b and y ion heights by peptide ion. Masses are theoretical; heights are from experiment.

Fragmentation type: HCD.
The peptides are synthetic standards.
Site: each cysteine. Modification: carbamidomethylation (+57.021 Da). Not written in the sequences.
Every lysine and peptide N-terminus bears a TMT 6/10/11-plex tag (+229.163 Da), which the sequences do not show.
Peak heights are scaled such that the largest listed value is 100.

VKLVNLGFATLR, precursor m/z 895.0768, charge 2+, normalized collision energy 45
175.119 100 = y1+
288.203 21 = y2+
329.239 89 = b1+
389.251 6 = y3+
460.288 11 = y4+
563.392 16 = b6++
591.902 77 = b7++
607.356 6 = y5+
664.378 13 = y6+
665.437 21 = b8++
686.497 53 = b2+
700.955 6 = b9++
777.462 13 = y7+
799.581 29 = b3+
891.505 11 = y8+
898.649 13 = b4+
990.573 11 = y9+
1012.692 32 = b5+
1103.657 11 = y10+
1125.776 10 = b6+
1182.797 19 = b7+
1460.915 5 = y11+

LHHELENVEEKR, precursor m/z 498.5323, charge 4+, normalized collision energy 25
175.119 3 = y1+
266.692 15 = y2++
309.190 24 = b3++
331.213 6 = y3++
343.254 6 = b1+
373.711 50 = b4++
430.253 9 = b5++
480.313 62 = b2+
494.774 18 = b6++
502.290 9 = y6++
504.605 100 = y10+++
551.796 6 = b7++
566.812 24 = y7++
601.330 6 = b8++
606.337 3 = b11+++
617.372 3 = b3+
623.354 79 = y8++
665.851 6 = b9++
687.875 68 = y9++
730.373 6 = b10++
756.404 3 = y10++

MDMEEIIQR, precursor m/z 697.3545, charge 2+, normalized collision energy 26
175.119 88 = y1+
303.178 23 = y2+
361.211 37 = b1+
476.238 100 = b2+
529.346 54 = y4+
658.388 39 = y5+
736.321 47 = b4+
865.363 81 = b5+
918.471 98 = y7+
978.447 88 = b6+
1033.498 45 = y8+
1091.531 52 = b7+

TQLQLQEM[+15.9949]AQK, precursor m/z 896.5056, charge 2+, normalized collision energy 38
331.218 52 = b1+
376.276 69 = y1+
459.276 92 = b2+
504.334 39 = y2+
572.361 61 = b3+
575.371 45 = y3+
700.419 100 = b4+
722.407 5 = y4+
813.503 47 = b5+
851.449 4 = y5+
941.562 35 = b6+
979.508 3 = y6+
1070.604 28 = b7+
1092.592 3 = y7+
1217.640 1 = b8+
1220.651 2 = y8+
1288.677 2 = b9+

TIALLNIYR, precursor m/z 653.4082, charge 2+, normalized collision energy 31
175.119 68 = y1+
331.218 42 = b1+
338.182 10 = y2+
444.302 31 = b2+
451.266 4 = y3+
515.339 34 = b3+
565.309 12 = y4+
628.423 73 = b4+
678.393 17 = y5+
741.507 56 = b5+
791.477 23 = y6+
855.550 100 = b6+
862.515 68 = y7+
968.634 59 = b7+
975.599 67 = y8+
1131.698 29 = b8+

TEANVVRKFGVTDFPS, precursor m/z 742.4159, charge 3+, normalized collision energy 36
203.103 100 = y2+
331.218 6 = b1+
350.171 6 = y3+
460.260 9 = b2+
500.293 3 = b7++
531.298 3 = b3+
645.341 9 = b4+
744.409 9 = b5+
752.456 3 = b9++
780.967 3 = b10++
830.501 3 = b11++
881.025 3 = b12++
938.538 61 = b13++
1012.073 6 = b14++